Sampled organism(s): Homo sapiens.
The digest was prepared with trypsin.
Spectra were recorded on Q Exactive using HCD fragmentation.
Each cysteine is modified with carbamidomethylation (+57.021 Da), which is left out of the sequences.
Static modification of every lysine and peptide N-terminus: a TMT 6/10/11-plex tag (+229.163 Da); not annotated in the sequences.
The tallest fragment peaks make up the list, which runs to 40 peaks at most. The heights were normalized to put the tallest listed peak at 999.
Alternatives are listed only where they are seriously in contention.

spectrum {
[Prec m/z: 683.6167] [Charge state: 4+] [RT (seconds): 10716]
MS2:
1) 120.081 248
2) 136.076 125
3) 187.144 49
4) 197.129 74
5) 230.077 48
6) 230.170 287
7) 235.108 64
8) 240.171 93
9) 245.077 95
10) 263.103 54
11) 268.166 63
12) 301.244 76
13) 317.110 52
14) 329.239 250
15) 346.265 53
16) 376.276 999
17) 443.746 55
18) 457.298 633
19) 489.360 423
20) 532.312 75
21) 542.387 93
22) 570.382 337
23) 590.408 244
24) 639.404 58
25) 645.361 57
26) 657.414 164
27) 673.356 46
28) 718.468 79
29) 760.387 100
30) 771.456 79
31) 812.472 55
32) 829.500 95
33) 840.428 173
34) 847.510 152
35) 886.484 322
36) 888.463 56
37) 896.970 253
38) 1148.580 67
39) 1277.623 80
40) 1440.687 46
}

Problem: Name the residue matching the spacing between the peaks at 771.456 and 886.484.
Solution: Difference 115.028, in line with aspartate (D) (residue mass 115.027).

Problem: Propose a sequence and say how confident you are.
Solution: VQLSNDFDEYIM[+15.9949]AIEQTIK, strong

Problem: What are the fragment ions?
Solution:
120.081,immonium F
136.076,immonium Y
230.077,internal-ND
230.170,tag ion
235.108,internal-DF-CO
245.077,internal-DE
263.103,internal-DF
301.244,a1
317.110,internal-SND
329.239,b1
376.276,y1
457.298,b2
489.360,y2
542.387,a3
570.382,b3
590.408,y3
639.404,b4-H2O
657.414,b4
718.468,y4
771.456,b5
829.500,y5-H2O
847.510,y5
886.484,b6
1148.580,b8
1277.623,b9
1440.687,b10

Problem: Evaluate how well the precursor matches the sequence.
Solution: From the calculated m/z, 683.6121, an error of +6.8 ppm follows.